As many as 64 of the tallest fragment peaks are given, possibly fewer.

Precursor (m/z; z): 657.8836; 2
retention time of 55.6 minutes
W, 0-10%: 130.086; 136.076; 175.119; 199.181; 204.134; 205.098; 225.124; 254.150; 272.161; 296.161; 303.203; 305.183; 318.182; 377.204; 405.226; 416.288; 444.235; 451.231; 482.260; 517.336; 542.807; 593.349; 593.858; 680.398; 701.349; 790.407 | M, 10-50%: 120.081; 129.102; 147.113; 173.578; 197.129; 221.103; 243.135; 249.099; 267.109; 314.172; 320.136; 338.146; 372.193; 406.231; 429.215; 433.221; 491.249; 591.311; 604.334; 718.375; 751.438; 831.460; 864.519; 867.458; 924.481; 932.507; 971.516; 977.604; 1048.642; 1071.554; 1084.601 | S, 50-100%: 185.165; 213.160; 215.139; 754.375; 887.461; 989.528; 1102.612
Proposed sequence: VILGTLNLNTEK - confident, 99%
Modifications: none; Chemical formula: C58H103N15O19; Precursor mass error: -2.1 ppm; Intensity explained: 40%; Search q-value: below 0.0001; Source protein: Transport and Golgi organization protein 1 homolog (Mia3, Q8BI84); Species: Mus musculus
Peak assignments: 129.102 is y1-H2O, 130.086 is y1-NH3, 147.113 is y1, 185.165 is a2, 213.160 is b2, 254.150 is int LGT-H2O, 272.161 is int LGT, 377.204 is y3, 491.249 is y4, 542.807 is y10-H2O(2+), 604.334 is y5, 701.349 is y6-NH3, 718.375 is y6, 831.460 is y7, 932.507 is y8, 971.516 is y9-H2O, 989.528 is y9, 1084.601 is y10-H2O, 1102.612 is y10
Likely interfering peptide: EHALLAYTLGVK, 2+, precursor 657.87. Ions: 267.109 is b2, 303.203 is y3, 338.146 is b3, 416.288 is y4, 451.231 is b4, 517.336 is y5, 680.398 is y6, 751.438 is y7, 864.519 is y8, 977.604 is y9, 1048.642 is y10

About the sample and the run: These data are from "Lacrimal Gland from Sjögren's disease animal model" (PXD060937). In terms of species, the sample is from Mus musculus. Recorded for this sample: material: lacrimal gland; strain: BALB/c; health: healthy control; time: 38 weeks of age; extract: urea lysate, S-Trap tryptic digest. The protein sample was treated with trypsin for digestion. The spectra come from Orbitrap Fusion ETD, and fragmentation was by HCD.